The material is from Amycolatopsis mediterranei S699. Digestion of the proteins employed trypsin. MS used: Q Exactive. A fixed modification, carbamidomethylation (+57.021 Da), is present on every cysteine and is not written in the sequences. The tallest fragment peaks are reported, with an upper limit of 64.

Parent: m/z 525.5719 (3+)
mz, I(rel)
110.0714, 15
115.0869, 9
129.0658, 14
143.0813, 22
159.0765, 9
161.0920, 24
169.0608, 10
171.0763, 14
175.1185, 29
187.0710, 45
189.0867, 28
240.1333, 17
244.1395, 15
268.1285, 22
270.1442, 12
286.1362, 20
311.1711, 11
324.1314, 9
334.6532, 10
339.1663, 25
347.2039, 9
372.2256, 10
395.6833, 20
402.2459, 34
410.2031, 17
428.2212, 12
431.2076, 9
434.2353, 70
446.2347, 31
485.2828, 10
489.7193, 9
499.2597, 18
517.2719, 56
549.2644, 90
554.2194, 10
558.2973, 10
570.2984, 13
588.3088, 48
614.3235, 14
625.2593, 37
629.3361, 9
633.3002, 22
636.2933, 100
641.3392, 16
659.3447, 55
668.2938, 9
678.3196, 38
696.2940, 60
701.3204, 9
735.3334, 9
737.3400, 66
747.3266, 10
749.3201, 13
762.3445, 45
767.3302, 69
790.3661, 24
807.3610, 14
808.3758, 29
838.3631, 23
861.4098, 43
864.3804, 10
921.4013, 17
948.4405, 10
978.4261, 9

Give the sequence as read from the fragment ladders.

Taking the precursor at m/z 525.5719 with its charge of 3+, we get a neutral mass of 1573.694 Da.

y series, read from the C-terminus, beginning at water plus a proton (19.018):
y1 175.1185: +156.1007 = R
y3 347.2039: +172.0854 = perhaps A + T (order unknown)
y4 434.2353: +87.0314 = S
y5 549.2644: +115.0291 = D
y6 636.2933: +87.0289 = S
y7 737.3400: +101.0467 = T
y8 808.3758: +71.0358 = A
From: last y ion; to: whole peptide (MH+); difference: 766.33 = an open gap

Reading from the N-terminal end, the b series starts at a proton (1.007):
b? 187.0710: +186.0637 = perhaps W, or A + D, or E + G (order unknown)
b? 324.1314: +137.0604 = H
b? 554.2194: +230.0880 = perhaps E + T (order unknown)
b? 625.2593: +71.0399 = A
b? 696.2940: +71.0347 = A
b? 767.3302: +71.0362 = A
b? 838.3631: +71.0329 = A

Result: (186.0637 Da)H(230.0880 Da)AAAATSDS(172.0854 Da)R, incomplete where a mass is shown.

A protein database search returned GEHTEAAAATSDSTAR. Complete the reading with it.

GE weighs 186.064, for the gap of 186.0637.
TE weighs 230.090, for the gap of 230.0880.
TA weighs 172.085, for the gap of 172.0854.
The whole peptide comes to 1573.697 Da, against 1573.694 measured.

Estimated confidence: secure
Interpreted peaks:
175.1185  y1
347.2039  y3
434.2353  y4
549.2644  y5
636.2933  y6
737.3400  y7
808.3758  y8
187.0710  b2
324.1314  b3
554.2194  b5
625.2593  b6
696.2940  b7
767.3302  b8
838.3631  b9
790.3661  y8-H2O
395.6833  y8-H2O++
861.4098  y9-H2O
431.2076  y9-H2O++
169.0608  b2-H2O
749.3201  b8-H2O
921.4013  b10-H2O
159.0765  a2
668.2938  a7
115.0869  int(AA-CO)
143.0813  int(AA)
161.0920  int(TS-CO)
171.0763  int(TS-H2O)
189.0867  int(TS)
110.0714  imm H